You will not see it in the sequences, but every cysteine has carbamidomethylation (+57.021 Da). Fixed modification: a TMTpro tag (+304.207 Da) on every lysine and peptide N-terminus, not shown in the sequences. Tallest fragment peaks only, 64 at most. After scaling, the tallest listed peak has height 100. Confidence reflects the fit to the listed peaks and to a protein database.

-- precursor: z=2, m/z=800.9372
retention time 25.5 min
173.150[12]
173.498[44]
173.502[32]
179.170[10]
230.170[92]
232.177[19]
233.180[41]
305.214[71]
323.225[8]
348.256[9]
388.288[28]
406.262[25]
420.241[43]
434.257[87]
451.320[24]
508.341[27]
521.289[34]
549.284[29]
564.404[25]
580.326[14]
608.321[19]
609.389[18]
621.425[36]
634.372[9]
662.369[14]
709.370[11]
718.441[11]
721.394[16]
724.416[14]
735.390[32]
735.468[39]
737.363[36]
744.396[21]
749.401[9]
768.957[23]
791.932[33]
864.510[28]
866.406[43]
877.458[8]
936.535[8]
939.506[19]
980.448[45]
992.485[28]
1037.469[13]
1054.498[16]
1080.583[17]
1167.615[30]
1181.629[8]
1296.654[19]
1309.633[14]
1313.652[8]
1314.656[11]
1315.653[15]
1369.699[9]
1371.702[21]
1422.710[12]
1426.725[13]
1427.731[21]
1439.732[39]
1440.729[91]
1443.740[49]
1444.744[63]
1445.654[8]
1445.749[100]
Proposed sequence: ESSEENGKL
Conf.: 0.99
Other possibilities: -
Mods: only the fixed ones | Formula: C55[13C]14H115N13[15N]4O25 | Theoretical neutral mass: 1599.8601 Da | Explained intensity: 37% | Cleavages seen: 8 of 8 | Protein: Inactive phospholipase C-like protein 1 (Plcl1, Q62688) | Protein positions: 1088-1096 | Species: Rattus norvegicus
Assigned peaks:
564.404  y2
621.425  y3
735.468  y4
864.510  y5
1080.583  y7
1167.615  y8
434.257  b1
521.289  b2
608.321  b3
737.363  b4
866.406  b5
980.448  b6
1037.469  b7
735.390  b8++
718.441  y4-NH3
406.262  a1
580.326  a3
709.370  a4
791.932  p-H2O++
305.214  cleaved tag

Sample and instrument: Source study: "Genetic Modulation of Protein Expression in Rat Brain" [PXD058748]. Sample: Rattus norvegicus. Sample conditions: material: whole brain. Protein digestion was performed with trypsin. Instrument: Orbitrap Fusion; fragmentation: HCD.